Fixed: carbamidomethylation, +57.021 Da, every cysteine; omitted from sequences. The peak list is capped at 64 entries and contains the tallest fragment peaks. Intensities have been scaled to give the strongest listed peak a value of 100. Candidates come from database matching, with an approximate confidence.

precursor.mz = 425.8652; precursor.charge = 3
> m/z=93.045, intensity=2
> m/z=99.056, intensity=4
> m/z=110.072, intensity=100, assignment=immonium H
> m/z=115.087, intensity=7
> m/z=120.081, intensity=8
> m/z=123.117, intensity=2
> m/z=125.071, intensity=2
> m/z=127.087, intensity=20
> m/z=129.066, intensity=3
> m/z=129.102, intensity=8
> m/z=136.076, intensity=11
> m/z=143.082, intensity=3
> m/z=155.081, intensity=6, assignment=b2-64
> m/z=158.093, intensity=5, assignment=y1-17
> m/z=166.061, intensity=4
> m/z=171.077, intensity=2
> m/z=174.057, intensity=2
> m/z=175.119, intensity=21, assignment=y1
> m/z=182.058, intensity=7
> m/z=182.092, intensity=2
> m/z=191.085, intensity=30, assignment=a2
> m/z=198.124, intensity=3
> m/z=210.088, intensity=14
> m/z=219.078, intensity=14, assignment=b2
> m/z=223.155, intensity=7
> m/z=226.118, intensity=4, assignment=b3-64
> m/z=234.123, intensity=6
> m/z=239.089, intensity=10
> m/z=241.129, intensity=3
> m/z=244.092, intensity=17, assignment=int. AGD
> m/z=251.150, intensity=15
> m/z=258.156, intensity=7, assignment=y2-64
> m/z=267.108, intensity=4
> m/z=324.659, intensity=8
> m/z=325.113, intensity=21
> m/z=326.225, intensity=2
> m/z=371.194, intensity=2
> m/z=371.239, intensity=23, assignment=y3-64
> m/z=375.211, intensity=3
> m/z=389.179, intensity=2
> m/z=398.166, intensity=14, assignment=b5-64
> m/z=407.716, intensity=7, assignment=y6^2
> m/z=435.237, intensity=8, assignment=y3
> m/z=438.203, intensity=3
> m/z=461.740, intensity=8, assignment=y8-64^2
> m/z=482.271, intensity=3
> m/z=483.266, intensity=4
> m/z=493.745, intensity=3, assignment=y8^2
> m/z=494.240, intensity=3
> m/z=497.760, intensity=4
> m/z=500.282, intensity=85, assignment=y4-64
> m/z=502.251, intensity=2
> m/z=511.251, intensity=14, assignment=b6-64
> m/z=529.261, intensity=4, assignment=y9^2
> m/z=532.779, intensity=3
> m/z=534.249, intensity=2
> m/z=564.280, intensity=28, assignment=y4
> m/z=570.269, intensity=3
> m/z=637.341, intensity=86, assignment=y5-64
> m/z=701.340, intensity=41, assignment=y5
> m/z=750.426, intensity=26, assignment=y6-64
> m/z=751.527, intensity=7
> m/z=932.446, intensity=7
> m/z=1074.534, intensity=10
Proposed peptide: M(ox)AAGDLHELM(ox)R (0.99)
Modifications: oxidation on M1 and oxidation on M10
Chemical formula: C51H86N16O18S2
Precursor mass error: -0.8 ppm
Bonds covered: 7 of 10
Neutral mass: 1274.574 Da
Order not fixed by the main ion series: M1-A2, G4-D5, L9-M10

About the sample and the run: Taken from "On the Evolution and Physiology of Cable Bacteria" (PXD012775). Material from Candidatus Electronema was analysed. Metaproteomics of freshwater sediment enriched in the cable bacterium Candidatus Electronema sp. GS, used to support genome-based models of sulfide oxidation, carbon fixation and long-distance electron transport. Lysate aliquots were solubilized in water or 20–100% formic acid to depolymerize resistant proteins before label-free proteomics. Sample conditions: material: freshwater sediment enrichment lysate. Digest: trypsin. The instrument was Q Exactive. The software merged each recognised isotope cluster into one peak at charge 1.